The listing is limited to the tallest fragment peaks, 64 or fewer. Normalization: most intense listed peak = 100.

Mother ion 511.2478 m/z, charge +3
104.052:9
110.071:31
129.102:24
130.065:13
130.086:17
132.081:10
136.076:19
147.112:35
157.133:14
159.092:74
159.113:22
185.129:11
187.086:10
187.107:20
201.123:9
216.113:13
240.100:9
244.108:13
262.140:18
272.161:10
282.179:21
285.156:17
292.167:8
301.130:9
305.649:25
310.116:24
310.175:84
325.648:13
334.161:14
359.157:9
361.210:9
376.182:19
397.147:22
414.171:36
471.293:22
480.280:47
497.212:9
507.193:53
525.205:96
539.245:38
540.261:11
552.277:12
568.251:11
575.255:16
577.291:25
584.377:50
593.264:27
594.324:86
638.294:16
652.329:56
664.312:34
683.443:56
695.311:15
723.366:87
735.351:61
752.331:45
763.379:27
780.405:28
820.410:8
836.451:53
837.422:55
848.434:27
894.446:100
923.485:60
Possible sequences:
  DGHSQLGGWNGIYK (very high, 99%)
Mods: none
Monoisotopic mass: 1530.7215 Da
Bonds covered: 10 of 13
Fragment assignments: [(110.071, "Imm-H"), (129.102, "y1-H2O"), (130.086, "y1-NH3"), (136.076, "Imm-Y"), (147.112, "y1"), (159.092, "Imm-W"), (216.113, "int. GW-CO"), (244.108, "int. GW"), (285.156, "int. NGI"), (292.167, "y2-H2O"), (301.130, "int. WN"), (310.116, "b3"), (310.175, "y2"), (397.147, "b4"), (480.280, "y4"), (497.212, "a5"), (507.193, "b5-H2O"), (525.205, "b5"), (577.291, "y5-NH3"), (594.324, "y5"), (638.294, "b6"), (695.311, "b7"), (752.331, "b8"), (763.379, "y6-NH3"), (780.405, "y6"), (820.410, "y7-NH3"), (837.422, "y7"), (894.446, "y8")]
Further peaks fit a co-eluting peptide: KATAVLVIASTDVDK/3 at m/z 510.96, with y2 262.140, y3 361.210, b5 471.293, b6 584.377, y6 664.312, b7 683.443, y7 735.351, y8 848.434

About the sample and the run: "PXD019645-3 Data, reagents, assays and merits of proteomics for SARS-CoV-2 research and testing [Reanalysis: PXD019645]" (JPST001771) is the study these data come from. The sample: material: cells. Proteolysis: trypsin. Mass spectrometer used: Orbitrap Fusion Lumos.